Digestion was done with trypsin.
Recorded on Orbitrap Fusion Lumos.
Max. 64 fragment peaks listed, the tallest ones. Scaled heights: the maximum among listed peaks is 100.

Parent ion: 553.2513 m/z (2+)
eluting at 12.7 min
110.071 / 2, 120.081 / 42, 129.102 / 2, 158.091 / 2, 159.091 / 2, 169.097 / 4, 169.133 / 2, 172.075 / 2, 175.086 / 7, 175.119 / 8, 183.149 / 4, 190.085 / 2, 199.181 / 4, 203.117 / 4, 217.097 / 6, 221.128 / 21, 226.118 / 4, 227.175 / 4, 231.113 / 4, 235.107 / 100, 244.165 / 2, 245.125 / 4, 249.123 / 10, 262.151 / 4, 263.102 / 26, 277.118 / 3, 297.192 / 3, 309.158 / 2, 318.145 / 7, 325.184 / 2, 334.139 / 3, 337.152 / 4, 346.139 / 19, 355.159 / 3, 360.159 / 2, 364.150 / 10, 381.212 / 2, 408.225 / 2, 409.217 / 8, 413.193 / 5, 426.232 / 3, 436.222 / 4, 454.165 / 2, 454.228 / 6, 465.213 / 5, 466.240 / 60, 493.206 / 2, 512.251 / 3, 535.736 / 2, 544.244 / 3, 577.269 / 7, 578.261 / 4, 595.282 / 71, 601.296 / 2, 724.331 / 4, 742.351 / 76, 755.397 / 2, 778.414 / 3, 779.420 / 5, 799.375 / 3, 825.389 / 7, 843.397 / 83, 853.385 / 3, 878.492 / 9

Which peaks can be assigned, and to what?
[(175.119, "y1"), (262.151, "y2"), (409.217, "y3"), (466.240, "y4"), (595.282, "y5"), (742.351, "y6"), (843.397, "y7"), (263.102, "b2"), (364.150, "b3"), (158.091, "y1-NH3"), (245.125, "y2-NH3"), (577.269, "y5-H2O"), (578.261, "y5-NH3"), (825.389, "y7-H2O"), (413.193, "y7-H2O²⁺"), (346.139, "b3-H2O"), (493.206, "b4-H2O"), (235.107, "a2"), (544.244, "parent-H2O²⁺"), (221.128, "internal FT-CO"), (231.113, "internal FT-H2O"), (249.123, "internal FT"), (277.118, "internal FE"), (334.139, "internal FEG"), (120.081, "Imm-F")]

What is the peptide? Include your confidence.
DFTFEGFSR, near certain